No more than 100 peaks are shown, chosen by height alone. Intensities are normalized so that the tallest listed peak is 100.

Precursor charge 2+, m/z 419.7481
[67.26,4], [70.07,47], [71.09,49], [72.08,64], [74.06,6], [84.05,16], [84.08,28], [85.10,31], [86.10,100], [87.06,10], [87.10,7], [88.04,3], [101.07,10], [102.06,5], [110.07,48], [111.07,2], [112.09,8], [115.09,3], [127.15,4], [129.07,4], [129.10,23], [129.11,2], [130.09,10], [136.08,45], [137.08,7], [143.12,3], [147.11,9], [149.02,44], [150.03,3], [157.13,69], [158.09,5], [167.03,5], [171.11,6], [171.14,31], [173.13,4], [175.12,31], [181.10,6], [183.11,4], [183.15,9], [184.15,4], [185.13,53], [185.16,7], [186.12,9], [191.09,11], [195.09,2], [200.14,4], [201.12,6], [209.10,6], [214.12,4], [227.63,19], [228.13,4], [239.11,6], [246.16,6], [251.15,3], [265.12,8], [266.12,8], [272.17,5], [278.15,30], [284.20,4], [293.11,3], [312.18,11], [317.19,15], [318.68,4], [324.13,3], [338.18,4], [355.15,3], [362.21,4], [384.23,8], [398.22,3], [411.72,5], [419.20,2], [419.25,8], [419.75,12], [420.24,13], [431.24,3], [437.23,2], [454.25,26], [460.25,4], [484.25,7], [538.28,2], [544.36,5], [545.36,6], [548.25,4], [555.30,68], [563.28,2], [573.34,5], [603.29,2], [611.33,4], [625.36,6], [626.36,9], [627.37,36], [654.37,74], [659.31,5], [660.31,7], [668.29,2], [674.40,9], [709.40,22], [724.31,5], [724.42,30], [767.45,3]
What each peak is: 175.12 = y1 +R | 246.16 = y2 +A | 317.19 = y3 +A | 454.25 = y4 +H | 227.63 = y4++ | 555.30 = y5 +T | 278.15 = y5++ | 654.37 = y6 +V | 767.45 = y7 +L | 384.23 = y7++ | 185.13 = b2 +AL | 284.20 = b3 +V | 158.09 = y1-NH3 | 437.23 = y4-NH3 | 538.28 = y5-NH3 | 318.68 = y6-H2O++ | 157.13 = a2 | 173.13 = int(VT-CO) | 183.11 = int(VT-H2O) | 201.12 = int(VT) | 209.10 = int(HA) | 239.11 = int(TH) | 338.18 = int(VTH) | 72.08 = immonium V | 74.06 = immonium T | 86.10 = immonium L/I | 110.07 = immonium H | 112.09 = immonium R-NH3 | 129.11 = immonium R | 87.10 = immonium L/I isotope | 111.07 = immonium H isotope | 228.13 = y4++ isotope
Proposed sequence: ALVTHAAR
How sure: secure, 99%
Modified residues: none
Formula: C36H63N13O10
Explained intensity: 49%
Bond coverage: 7 of 7
Protein: Linear gramicidin synthase subunit B (lgrB7, A0ABY3Z138)
Location: 3047-3054
Observed mass: 837.482 Da
Order taken from the database: none

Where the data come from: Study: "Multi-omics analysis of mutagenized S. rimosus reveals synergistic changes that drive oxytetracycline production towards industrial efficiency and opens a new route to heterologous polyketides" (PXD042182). The biological material was derived from Streptomyces rimosus subsp. rimosus. Digestion of the proteins employed trypsin. Instrument = Q Exactive HF. Where isotope peaks gave a fragment's charge, it was converted to its singly charged m/z.